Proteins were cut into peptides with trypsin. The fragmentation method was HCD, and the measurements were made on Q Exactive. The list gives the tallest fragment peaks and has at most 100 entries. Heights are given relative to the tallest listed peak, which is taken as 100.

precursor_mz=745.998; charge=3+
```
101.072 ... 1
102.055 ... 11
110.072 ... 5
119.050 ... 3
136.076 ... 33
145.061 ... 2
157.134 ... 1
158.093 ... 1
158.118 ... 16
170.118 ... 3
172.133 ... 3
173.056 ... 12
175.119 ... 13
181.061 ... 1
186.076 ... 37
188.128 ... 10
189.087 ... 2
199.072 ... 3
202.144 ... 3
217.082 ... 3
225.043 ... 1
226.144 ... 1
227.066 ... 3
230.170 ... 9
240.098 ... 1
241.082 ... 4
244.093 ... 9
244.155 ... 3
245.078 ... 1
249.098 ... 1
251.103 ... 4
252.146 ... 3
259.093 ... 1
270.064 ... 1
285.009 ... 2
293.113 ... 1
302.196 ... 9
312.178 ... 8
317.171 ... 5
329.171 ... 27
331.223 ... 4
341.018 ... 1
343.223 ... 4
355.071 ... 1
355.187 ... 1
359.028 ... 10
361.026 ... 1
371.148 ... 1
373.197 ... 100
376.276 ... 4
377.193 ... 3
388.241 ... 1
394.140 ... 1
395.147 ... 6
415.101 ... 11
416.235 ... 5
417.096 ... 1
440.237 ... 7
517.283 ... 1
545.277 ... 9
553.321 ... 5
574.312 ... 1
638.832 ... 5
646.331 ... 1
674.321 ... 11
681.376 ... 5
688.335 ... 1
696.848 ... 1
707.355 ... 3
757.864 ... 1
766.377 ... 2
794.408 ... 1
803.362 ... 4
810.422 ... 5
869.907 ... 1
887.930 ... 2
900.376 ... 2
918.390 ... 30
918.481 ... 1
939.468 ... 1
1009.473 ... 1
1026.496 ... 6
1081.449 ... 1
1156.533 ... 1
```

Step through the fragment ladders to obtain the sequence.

The precursor appears at m/z 745.998 with charge 3+; its neutral mass is 2234.972 Da.

y series, read from the C-terminus, beginning at water plus a proton (19.018):
y1 175.119: +156.101 = R
y2 312.178: +137.059 = H
y3 440.237: +128.059 = Q
y4 553.321: +113.084 = L/I
y5 681.376: +128.055 = Q
y6 810.422: +129.046 = E
y7 939.468: +129.046 = E
y8 1026.496: +87.028 = S
Interval from the last y ion to the full peptide (MH+): 1209.48 = unidentified residues

Stepping through the b ions from the N-terminus, beginning from a proton (1.007):
b? 416.235: +415.228 = perhaps W, or A + D, or E + G, after taking off the terminal +229.16 (order unknown)
b? 545.277: +129.042 = E
b? 674.321: +129.044 = E
b? 803.362: +129.041 = E
b? 918.390: +115.028 = D
b? 1081.449: +163.059 = Y

Given the precursor mass, the b ion at 1081.449 and the y ion at 1026.496 break bonds that are 129.04 apart: E

So far the sequence reads (415.228 Da)EEEDYESEEQLQHR, with masses in place of the unread parts. I and L are not distinguished.

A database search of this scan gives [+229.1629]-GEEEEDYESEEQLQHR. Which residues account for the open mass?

The gap of 415.228 is [+229.1629]-GE, calculated 415.227.
Total: 2234.977 Da calculated, 2234.972 Da from the precursor.

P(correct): 99%
Annotation:
imm. Q 101.072
imm. E 102.055
imm. H 110.072
imm. Y 136.076
y1-NH3 158.093
y1 175.119
tag ion 230.170
y2 312.178
a2 388.241
b2 416.235
y3 440.237
a3 517.283
b3 545.277
y4 553.321
b4 674.321
y5 681.376
b5 803.362
y6 810.422
b6-H2O 900.376
b6 918.390
y7 939.468
y8-NH3 1009.473
y8 1026.496
b7 1081.449